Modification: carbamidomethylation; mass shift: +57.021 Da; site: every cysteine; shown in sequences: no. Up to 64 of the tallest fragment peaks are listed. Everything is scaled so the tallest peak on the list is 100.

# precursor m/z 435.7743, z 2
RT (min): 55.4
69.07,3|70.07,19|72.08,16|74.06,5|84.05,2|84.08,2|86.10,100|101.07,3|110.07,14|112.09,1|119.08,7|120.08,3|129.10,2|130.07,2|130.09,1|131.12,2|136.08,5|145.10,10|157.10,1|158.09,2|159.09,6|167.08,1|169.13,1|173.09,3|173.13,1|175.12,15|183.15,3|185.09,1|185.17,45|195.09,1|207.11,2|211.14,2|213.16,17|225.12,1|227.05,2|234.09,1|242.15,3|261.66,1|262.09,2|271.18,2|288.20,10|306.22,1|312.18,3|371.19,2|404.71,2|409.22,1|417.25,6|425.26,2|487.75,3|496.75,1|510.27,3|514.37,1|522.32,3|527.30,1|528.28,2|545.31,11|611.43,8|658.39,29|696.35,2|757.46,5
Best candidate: IVLQELR
Assignment confidence: 85%
Other candidates: LVLQELR 10%
These differ only by I and L, which have the same mass.
Elemental formula: C39H71N11O11; Calculated monoisotopic mass: 869.5335 Da; Error: +0.7 ppm; Explained intensity: 67%; Stretches of unproven order: none
Identified fragments, taking the likeliest candidate: y1 = 175.12 | y2 = 288.20 | y3 = 417.25 | y4 = 545.31 | y5 = 658.39 | y6 = 757.46 | b2 = 213.16 | y1-NH3 = 158.09 | y2-NH3 = 271.18 | y4-H2O = 527.30 | y4-NH3 = 528.28 | a2 = 185.17 | LQ internal = 242.15 | LQE internal = 371.19 | imm V = 72.08 | imm E-H2O = 84.05 | imm L/I = 86.10 | imm Q = 101.07 | imm R-NH3 = 112.09

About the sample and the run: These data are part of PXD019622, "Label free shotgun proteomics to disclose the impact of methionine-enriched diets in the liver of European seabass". Source organism: Dicentrarchus labrax. Sample conditions: material: liver; time: 85 days of feeding. The digestion used trypsin. The mass spectrometer used for acquisition was Q Exactive.